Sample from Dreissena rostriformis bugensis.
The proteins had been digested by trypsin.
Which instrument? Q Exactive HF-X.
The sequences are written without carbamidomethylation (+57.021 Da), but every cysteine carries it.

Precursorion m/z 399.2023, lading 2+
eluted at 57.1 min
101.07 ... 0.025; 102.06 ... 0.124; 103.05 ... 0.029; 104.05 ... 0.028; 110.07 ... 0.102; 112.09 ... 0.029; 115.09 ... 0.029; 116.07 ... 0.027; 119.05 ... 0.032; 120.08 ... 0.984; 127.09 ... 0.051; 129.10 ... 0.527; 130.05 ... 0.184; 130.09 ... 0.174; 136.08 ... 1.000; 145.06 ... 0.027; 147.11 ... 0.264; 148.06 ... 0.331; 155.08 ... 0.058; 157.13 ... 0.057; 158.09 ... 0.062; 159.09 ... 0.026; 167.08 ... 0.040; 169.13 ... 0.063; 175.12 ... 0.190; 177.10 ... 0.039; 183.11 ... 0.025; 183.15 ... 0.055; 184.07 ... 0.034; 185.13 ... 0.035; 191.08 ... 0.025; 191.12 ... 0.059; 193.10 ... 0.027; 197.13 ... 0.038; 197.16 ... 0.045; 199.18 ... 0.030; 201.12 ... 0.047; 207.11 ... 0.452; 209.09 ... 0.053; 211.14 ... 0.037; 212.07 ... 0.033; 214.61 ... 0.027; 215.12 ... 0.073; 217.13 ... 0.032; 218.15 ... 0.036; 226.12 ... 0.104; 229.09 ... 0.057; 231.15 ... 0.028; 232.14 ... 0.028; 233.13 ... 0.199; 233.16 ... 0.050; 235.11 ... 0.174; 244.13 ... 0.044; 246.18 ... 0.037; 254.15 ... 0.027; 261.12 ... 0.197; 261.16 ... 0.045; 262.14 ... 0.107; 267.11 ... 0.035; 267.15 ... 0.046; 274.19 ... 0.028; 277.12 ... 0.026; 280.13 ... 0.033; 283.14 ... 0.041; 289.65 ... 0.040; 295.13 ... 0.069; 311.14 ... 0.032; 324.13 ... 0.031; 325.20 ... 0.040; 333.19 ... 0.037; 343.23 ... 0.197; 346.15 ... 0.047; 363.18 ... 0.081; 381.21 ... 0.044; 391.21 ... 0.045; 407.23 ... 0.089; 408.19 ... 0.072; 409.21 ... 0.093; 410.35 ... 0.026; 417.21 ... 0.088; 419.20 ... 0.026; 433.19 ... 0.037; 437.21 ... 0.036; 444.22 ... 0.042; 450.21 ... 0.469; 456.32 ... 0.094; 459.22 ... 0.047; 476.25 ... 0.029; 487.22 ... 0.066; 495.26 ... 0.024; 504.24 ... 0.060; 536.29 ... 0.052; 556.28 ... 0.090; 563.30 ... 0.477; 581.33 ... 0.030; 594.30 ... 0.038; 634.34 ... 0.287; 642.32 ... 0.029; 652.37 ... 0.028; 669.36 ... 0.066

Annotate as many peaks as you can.
y1: 175.12
y2: 232.14
y3: 363.18
y4: 450.21
y5: 563.30
y6: 634.34
b2: 235.11
y1-NH3: 158.09
y2-NH3: 215.12
y3-NH3: 346.15
y4-NH3: 433.19
b4-H2O: 417.21
a2: 207.11
imm. M: 104.05
imm. R-NH3: 112.09
imm. Y: 136.08

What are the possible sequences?
1. YAISMGR (prob. 99%)

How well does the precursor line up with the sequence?
The error is -0.1 ppm, given a calculated m/z of 399.2024.

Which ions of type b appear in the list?
b2.

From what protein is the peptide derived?
Calponin-homology (CH) domain-containing protein (DPMN_006173, A0A9D4RV60, Dreissena polymorpha), residues 6 to 12.